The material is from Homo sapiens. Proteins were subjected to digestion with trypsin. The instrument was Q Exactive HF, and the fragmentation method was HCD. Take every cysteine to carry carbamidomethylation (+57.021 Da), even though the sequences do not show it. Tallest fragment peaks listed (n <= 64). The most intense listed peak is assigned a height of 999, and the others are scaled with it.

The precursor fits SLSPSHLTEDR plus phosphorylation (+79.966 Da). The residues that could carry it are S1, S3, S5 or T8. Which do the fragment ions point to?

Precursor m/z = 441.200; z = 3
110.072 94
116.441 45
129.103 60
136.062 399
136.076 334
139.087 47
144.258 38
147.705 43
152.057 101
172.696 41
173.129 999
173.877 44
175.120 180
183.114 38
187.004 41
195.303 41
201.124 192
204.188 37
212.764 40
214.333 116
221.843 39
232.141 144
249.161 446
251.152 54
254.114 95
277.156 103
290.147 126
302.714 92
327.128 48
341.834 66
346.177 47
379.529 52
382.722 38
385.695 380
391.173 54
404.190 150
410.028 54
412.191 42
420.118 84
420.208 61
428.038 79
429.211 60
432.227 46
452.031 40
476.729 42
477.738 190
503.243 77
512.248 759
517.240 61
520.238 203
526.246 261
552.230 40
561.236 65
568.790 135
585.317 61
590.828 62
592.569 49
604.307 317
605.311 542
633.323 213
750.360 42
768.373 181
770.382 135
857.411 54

The peptide is SLS[+79.9663]PSHLTEDR; the site is S3. Ion(s) b2 at 201.124 and y9++ at 561.236: match for S3, no match for S1. Ion(s) y7++ at 429.211, y8++ at 477.738 and y7 at 857.411: match for S3, no match for S5. For y6++ at 385.695, y4 at 520.238 and y5 at 633.323, S3 gives a match and placement on T8 gives none.

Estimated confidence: 0.99
Explained peaks:
110.072  immonium H
173.129  a2
175.120  y1
183.114  b2-H2O
201.124  b2
251.152  internal HL
290.147  y2
385.695  y6++
412.191  y10+++
420.208  y7-H2O++
429.211  y7++
477.738  y8++
512.248  y9-H3PO4++
520.238  y4
552.230  y9-H2O++
561.236  y9++
568.790  y10-H3PO4++
633.323  y5
770.382  y6
857.411  y7